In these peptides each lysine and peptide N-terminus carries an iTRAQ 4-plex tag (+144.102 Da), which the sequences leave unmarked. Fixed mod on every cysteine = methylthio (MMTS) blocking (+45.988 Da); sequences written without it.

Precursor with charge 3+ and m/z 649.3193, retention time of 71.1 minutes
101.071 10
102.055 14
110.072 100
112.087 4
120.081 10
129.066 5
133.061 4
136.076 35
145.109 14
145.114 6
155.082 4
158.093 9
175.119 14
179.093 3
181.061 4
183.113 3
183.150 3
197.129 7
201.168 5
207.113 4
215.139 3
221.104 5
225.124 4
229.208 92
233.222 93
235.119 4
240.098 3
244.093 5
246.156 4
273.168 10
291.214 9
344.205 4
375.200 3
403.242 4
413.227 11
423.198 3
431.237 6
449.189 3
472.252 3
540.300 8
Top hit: QASHAQLGDAYDQEIR
How sure: good, 90%
Alternative assignments: n/a
Precursor mass error: -2.6 ppm; Matched intensity: 45%; Cleavages seen: 4 of 15; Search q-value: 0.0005; From protein: Neurofilament medium polypeptide (Nefm, P08553); Observed mass: 1944.936 Da
Labelled peaks: y1 at 175.119; b1 at 273.168; b2 at 344.205; b3 at 431.237; y1-NH3 at 158.093; b3-H2O at 413.227; b6-H2O²⁺ at 375.200; a3 at 403.242; int(GDA) at 244.093; imm Q at 101.071; imm E at 102.055; imm H at 110.072; imm R-NH3 at 112.087; imm Y at 136.076; cleaved tag at 145.109

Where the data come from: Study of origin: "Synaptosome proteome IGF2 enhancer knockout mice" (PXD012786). Organism: Mus musculus. The sample: strain: 129S1 background; material: striatal synaptosomes; itraq channels: wild type and Igf2 enhancer knockout striatum pools. Proteins were cut into peptides with trypsin. Instrument used: Q Exactive.